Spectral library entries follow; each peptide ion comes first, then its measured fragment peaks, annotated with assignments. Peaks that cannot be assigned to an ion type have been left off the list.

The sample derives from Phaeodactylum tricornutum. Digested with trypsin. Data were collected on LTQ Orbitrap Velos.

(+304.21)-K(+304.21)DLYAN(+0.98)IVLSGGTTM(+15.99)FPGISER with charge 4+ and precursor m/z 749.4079
175.119=71 <y1>
249.091=52 <internal-TM(+15.99)>
329.680=189 <y6++>
391.193=158 <y3>
403.215=68 <y7++>
426.769=89 <b2++>
483.312=57 <b3++>
561.303=75 <y5>
564.846=74 <b4++>
600.363=55 <b5++>
657.877=679 <b6++>
658.354=999 <y6>
714.418=806 <b7++>
733.407=58 <p-CH4SO++++>
733.657=166 <p-CH4SO++++ iso1>
733.907=105 <p-CH4SO++++ iso2>
745.152=72 <p-NH3++++>
763.953=957 <b8++>
805.421=386 <y7>
820.494=255 <b9++>
855.008=66 <b10-H2O++>
864.012=106 <b10++>
883.526=87 <b11-H2O++>
884.005=42 <b11-NH3++>
921.039=115 <b12++>
952.445=192 <y8>
962.551=41 <b13-H2O++>
963.057=65 <b13-NH3++>
971.562=74 <b13++>
1013.072=72 <b14-H2O++>
1053.506=106 <y9>
1087.093=42 <b15-NH3++>
1211.566=44 <y11>
1268.582=66 <y12>
1337.618=52 <y13-H2O>
1355.601=50 <y13>
Probability correct: 0.99